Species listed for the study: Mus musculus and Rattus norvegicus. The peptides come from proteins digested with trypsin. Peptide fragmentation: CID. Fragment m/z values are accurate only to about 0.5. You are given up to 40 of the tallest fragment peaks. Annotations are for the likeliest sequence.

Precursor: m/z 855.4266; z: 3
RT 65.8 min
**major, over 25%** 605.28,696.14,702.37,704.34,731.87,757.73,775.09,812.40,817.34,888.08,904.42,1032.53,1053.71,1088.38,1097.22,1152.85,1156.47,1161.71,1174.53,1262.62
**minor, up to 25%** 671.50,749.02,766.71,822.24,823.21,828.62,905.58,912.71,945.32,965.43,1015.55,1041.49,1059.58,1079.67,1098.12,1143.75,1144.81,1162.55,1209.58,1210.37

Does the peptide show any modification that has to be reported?
No modifications to list.

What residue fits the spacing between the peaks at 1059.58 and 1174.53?
The separation is 114.95, consistent with aspartate (D) at residue mass 115.03.

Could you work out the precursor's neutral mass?
From (m/z − 1.00728) × 3 we get 2563.258 Da.

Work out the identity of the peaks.
605.28	y5
696.14	y12^2
702.37	b12^2
704.34	y6
731.87	y19^3
766.71	b13^2
812.40	y21^3
817.34	y7
888.08	y15^2
904.42	y8
905.58	y8 13C
945.32	y16^2
1032.53	y9
1041.49	b9-H2O
1053.71	y18^2
1059.58	b9
1079.67	b19-H2O^2
1097.22	y19^2
1156.47	b10-H2O
1161.71	y20^2 or y10
1174.53	b10
1262.62	y11

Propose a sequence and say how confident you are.
ELESSEDRLDKTEQSLVSELEK
Assignment confidence: 0.99
Other candidates: none

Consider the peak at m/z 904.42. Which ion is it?
At m/z 904.42 the ion is y8, which denotes the last 8 residues (SLVSELEK), charge 1+.

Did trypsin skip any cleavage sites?
2, on the C-terminal side of R8 and K11.

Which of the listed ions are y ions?
y5, y6, y7, y8, y9, y11, y12, y15, y16, y18, y19 and y21.